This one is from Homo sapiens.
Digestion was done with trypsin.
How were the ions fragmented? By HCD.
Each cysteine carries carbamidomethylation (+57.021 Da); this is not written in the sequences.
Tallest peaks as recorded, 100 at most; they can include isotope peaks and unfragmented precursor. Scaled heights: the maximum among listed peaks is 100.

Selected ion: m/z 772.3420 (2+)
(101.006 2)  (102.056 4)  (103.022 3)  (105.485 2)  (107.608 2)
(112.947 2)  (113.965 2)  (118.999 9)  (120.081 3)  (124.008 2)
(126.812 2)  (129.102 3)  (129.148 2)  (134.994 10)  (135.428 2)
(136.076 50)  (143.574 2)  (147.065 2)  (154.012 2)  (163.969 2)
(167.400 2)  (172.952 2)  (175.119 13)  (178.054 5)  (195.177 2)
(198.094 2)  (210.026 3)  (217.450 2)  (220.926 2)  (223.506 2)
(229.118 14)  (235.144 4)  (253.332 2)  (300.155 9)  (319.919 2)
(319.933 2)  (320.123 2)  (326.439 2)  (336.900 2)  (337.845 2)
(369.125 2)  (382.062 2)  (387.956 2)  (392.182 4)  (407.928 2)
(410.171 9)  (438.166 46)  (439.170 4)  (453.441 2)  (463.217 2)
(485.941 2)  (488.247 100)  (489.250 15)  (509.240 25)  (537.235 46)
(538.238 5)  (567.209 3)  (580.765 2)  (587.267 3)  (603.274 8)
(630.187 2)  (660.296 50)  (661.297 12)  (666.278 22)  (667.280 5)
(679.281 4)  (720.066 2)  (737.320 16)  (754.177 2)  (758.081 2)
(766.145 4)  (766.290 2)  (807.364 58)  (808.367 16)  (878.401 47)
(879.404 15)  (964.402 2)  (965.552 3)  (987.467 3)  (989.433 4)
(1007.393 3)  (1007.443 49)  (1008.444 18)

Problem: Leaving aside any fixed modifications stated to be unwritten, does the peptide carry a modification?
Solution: Yes. To report: cyclisation to pyroglutamate on the N-terminus.

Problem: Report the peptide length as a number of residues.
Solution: 13 amino acid residues.

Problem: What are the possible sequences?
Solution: [Gln->pyro-Glu]-QYYVEAFGDPSER
Match confidence: confident, 99%
Other possibilities: none

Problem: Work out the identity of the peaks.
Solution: 102.056 imm(E) | 120.081 imm(F) | 136.076 imm(Y) | 175.119 y1 | 229.118 VE internal | 300.155 VEA internal | 320.123 FGD internal | 392.182 YVE internal | 410.171 a3 | 438.166 b3 | 439.170 b3+i | 463.217 YVEA internal | 488.247 y4 | 489.250 y4+i | 509.240 a4 | 537.235 b4 | 538.238 b4+i | 603.274 y5 | 660.296 y6 | 661.297 y6+i | 666.278 b5 | 667.280 b5+i | 737.320 b6 | 807.364 y7 | 808.367 y7+i | 878.401 y8 | 879.404 y8+i | 989.433 y9-18 | 1007.443 y9 | 1008.444 y9+i

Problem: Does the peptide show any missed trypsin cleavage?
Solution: Count: 0.

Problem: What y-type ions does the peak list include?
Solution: y1, y4, y5, y6, y7, y8 and y9.

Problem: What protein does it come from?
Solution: Histone-lysine N-methyltransferase, H3 lysine-36 specific (NSD1, Q96L73), residues 363 to 375.

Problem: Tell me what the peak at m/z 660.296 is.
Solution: m/z 660.296 = y6; the last 6 residues (GDPSER), charge 1+.